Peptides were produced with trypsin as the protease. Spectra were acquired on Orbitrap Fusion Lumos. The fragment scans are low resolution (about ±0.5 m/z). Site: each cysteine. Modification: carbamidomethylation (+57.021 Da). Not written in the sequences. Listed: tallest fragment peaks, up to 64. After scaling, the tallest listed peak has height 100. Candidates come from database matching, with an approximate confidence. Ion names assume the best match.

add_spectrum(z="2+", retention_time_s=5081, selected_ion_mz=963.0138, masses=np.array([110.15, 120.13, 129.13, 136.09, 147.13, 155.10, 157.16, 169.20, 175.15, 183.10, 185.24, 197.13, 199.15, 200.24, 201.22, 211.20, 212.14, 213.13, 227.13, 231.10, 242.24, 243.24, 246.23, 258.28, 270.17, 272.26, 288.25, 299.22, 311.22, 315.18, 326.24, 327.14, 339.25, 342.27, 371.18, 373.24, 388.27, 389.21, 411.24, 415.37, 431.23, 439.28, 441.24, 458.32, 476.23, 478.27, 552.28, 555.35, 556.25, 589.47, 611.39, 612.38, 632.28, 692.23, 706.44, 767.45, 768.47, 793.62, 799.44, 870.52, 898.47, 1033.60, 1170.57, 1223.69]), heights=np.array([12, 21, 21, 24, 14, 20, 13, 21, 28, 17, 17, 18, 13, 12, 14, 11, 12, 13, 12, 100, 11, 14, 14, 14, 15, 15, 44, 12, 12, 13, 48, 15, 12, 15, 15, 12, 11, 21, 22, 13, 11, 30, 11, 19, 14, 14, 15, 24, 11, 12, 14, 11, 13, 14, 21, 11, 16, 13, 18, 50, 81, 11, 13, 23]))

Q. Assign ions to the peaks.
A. {"a1+": 129.13, "y2-H2O+": 213.13, "y2+": 231.10, "a2+": 242.24, "b2+": 270.17, "y3+": 288.25, "a3+ or y4-H2O+": 371.18, "y4+": 389.21, "y5+": 476.23, "b7+": 799.44, "a8+": 870.52, "b8+": 898.47, "b11+": 1223.69}

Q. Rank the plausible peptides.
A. {"RIEELTGVPIDIISTGPD": "confident, 99%"}

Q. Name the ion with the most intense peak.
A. At m/z 231.10: y2+, corresponding to the last 2 residues (PD), charge 1+.

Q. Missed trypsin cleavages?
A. 1 in total, after R1.

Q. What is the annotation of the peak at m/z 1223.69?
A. m/z 1223.69: b11+, the first 11 residues (RIEELTGVPID), charge 1+.

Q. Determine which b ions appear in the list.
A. b2, b7, b8 and b11.